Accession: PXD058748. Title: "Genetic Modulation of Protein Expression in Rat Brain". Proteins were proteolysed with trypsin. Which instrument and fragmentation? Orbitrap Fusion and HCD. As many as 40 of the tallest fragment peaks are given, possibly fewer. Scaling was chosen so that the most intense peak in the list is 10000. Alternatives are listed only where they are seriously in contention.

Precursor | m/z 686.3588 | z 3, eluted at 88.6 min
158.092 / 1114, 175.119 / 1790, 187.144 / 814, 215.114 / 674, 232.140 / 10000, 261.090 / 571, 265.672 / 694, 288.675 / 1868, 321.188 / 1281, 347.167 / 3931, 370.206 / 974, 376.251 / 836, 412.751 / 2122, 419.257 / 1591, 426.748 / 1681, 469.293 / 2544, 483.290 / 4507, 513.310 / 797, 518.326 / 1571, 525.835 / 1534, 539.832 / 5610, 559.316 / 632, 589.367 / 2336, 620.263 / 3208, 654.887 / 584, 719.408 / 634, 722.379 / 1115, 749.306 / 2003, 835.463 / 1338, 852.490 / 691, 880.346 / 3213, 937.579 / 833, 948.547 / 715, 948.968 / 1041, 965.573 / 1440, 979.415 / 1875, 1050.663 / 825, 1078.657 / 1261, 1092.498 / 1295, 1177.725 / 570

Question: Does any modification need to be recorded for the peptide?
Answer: Yes, the following: a TMTpro tag on the N-terminus.

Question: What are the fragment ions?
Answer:
  175.12 y1
  232.14 y2
  347.17 y3
  620.26 y6
  749.31 y7
  880.35 y8
  979.42 y9
  1092.50 y10
  288.68 b2^2
  370.21 b3^2
  852.49 b4
  426.75 b4^2
  965.57 b5
  483.29 b5^2
  1078.66 b6
  539.83 b6^2
  1177.73 b7
  589.37 b7^2
  654.89 b8^2
  719.41 b9^2
  158.09 y1-NH3
  215.11 y2-NH3
  559.32 b2-NH3
  722.38 b3-NH3
  835.46 b4-NH3
  948.55 b5-NH3
  937.58 a5
  1050.66 a6
  261.09 internal ME

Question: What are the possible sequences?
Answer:
* [TMTpro]-RDYLLLVMEGTDDGR [confident]

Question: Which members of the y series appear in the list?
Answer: y1, y2, y3, y6, y7, y8, y9 and y10.

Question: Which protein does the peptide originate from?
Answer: Adipocyte plasma membrane-associated protein (Apmap, Q7TP48), residues 184 to 198; number of other genes with the same peptide: 1.